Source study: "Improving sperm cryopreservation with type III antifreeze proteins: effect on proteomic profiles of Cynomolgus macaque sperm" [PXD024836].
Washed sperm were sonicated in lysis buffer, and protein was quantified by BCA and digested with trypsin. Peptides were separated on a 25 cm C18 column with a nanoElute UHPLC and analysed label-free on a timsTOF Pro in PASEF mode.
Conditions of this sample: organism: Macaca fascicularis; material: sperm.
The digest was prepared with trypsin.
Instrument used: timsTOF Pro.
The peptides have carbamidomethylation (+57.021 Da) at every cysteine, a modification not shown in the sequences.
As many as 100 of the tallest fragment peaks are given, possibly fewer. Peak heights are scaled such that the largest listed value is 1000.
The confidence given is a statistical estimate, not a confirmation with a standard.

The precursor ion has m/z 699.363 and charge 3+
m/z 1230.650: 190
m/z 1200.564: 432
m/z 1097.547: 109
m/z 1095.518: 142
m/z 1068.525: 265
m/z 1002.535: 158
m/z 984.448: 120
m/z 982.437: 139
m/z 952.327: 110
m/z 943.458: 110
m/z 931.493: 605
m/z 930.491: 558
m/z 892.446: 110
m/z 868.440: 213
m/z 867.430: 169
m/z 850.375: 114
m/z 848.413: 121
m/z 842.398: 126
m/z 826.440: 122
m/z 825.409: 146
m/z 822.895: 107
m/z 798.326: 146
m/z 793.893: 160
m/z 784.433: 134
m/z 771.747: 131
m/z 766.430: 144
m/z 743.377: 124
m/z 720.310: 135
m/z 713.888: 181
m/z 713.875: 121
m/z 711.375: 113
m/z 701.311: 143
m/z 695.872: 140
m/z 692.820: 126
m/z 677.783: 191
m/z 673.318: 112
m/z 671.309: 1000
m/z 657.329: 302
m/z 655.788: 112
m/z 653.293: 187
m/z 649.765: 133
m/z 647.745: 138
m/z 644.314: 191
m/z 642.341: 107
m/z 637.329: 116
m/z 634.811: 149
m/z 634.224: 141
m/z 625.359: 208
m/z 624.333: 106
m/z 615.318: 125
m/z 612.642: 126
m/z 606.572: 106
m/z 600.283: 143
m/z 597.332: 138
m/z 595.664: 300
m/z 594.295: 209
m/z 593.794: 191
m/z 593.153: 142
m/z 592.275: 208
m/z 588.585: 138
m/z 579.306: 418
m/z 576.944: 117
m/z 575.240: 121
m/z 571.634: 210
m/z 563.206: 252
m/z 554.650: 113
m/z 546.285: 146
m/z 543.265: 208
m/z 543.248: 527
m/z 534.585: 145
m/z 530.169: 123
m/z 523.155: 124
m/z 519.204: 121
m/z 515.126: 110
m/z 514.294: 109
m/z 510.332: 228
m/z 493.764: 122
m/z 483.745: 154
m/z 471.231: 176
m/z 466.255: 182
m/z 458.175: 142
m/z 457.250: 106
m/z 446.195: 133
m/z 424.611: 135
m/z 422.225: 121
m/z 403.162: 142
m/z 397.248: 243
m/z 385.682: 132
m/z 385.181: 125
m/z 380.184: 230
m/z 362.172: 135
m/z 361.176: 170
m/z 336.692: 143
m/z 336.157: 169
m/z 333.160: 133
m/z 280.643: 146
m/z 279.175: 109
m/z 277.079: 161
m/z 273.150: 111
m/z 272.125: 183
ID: PGGPAYQPVVEAFGTDILHK 85%
Mods: none | Elemental formula: C97H146N24O28 | Calculated monoisotopic mass: 2095.0738 Da | Share of listed intensity explained: 25% | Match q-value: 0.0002 | Specificity: one end was not made by the enzyme | Order not shown by the fragments: P1-A5, P8-V9, V10-E11, F13-T15, L18-K20
Annotated peaks: 397.248: y3 | 510.332: y4 | 625.359: y5 | 930.491: y8 | 615.318: y11++ | 380.184: b5 | 543.248: b6 | 671.309: b7 | 867.430: b9 | 1095.518: b11 | 362.172: b5-H2O | 653.293: b7-H2O | 931.493: y8 isotope